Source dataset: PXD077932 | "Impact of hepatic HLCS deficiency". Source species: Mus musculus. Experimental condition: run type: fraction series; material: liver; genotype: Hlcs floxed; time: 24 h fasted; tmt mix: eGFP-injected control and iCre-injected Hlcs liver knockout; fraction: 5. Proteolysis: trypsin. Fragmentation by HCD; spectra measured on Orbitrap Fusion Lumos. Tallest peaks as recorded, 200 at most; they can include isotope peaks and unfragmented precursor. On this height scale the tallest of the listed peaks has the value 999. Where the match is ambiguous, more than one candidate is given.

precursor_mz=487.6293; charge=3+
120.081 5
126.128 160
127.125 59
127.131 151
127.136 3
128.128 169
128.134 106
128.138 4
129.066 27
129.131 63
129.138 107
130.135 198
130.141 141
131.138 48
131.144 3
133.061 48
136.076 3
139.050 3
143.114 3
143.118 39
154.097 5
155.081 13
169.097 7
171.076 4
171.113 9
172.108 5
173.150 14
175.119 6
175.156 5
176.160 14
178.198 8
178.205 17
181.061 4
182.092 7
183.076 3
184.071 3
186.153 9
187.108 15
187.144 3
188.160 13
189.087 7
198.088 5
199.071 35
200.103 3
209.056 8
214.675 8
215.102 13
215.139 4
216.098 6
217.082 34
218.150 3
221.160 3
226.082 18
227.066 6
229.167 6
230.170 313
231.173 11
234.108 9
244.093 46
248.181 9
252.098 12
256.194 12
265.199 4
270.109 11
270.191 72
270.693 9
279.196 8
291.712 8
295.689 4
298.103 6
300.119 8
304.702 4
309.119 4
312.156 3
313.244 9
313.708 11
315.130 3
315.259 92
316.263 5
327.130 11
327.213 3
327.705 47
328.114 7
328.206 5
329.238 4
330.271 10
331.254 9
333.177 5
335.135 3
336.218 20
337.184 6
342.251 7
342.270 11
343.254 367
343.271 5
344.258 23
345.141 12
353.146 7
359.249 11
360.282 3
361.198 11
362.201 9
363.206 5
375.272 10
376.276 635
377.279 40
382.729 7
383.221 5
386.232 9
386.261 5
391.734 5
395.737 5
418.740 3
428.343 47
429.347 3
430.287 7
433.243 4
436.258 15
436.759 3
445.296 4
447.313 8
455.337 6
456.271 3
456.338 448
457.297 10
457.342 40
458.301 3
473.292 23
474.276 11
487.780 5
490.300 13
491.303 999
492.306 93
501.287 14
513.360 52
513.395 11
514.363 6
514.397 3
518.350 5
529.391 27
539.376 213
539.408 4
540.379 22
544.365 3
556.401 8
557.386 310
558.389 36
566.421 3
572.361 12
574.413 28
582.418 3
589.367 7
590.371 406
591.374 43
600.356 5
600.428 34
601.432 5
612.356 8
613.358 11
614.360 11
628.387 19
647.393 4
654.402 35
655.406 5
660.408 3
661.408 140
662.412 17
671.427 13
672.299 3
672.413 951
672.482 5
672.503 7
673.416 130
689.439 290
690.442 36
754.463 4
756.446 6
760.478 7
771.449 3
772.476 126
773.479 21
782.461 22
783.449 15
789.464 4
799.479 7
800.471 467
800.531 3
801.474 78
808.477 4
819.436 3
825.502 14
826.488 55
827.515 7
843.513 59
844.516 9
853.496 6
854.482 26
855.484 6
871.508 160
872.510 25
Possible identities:
  [+229.1629]-LLTDQAVDK[+229.1629] - 0.99
Modified residues: a TMT 6/10/11-plex tag on the N-terminus and a TMT 6/10/11-plex tag on K9
Mass error: +0.6 ppm
Share of listed intensity explained: 84%
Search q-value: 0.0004
Order not shown by the fragments: none
Ion assignments: {"126.128": "tag reporter", "127.125": "tag reporter", "127.131": "tag reporter", "127.136": "tag reporter", "128.128": "tag reporter", "128.134": "tag reporter", "128.138": "tag reporter", "129.131": "tag reporter", "129.138": "tag reporter", "130.135": "tag reporter", "130.141": "tag reporter", "131.138": "tag reporter", "131.144": "tag reporter", "143.118": "internal AV-CO", "171.113": "internal AV", "172.108": "internal QA-CO", "187.108": "internal VD-CO", "187.144": "internal LT-CO", "189.087": "internal TD-CO", "199.071": "internal TD-H2O", "200.103": "internal QA", "215.102": "internal VD", "215.139": "internal LT", "216.098": "internal DQ-CO", "217.082": "internal TD", "230.170": "cleaved tag", "231.173": "cleaved tag isotope", "244.093": "internal DQ", "295.689": "y3++", "315.130": "internal DQA", "315.259": "a1", "316.263": "a1 isotope", "327.130": "internal TDQ-H2O", "343.254": "b1", "344.258": "b1 isotope", "345.141": "internal TDQ", "359.249": "y1-NH3", "376.276": "y1", "377.279": "y1 isotope", "386.232": "y5-H2O++", "428.343": "a2", "429.347": "a2 isotope", "456.338": "b2", "457.342": "b2 isotope", "473.292": "y2-H2O", "474.276": "y2-NH3", "491.303": "y2", "492.306": "y2 isotope", "529.391": "a3", "539.376": "b3-H2O", "540.379": "b3-H2O isotope", "557.386": "b3", "558.389": "b3 isotope", "572.361": "y3-H2O", "590.371": "y3", "591.374": "y3 isotope", "654.402": "b4-H2O", "655.406": "b4-H2O isotope", "661.408": "y4", "662.412": "y4 isotope", "672.413": "b4", "673.416": "b4 isotope", "771.449": "y5-H2O", "772.476": "a5", "773.479": "a5 isotope", "782.461": "b5-H2O", "783.449": "b5-NH3", "789.464": "y5", "800.471": "b5", "801.474": "b5 isotope", "843.513": "a6", "844.516": "a6 isotope", "853.496": "b6-H2O", "854.482": "b6-NH3", "855.484": "b6-NH3 isotope", "871.508": "b6", "872.510": "b6 isotope"}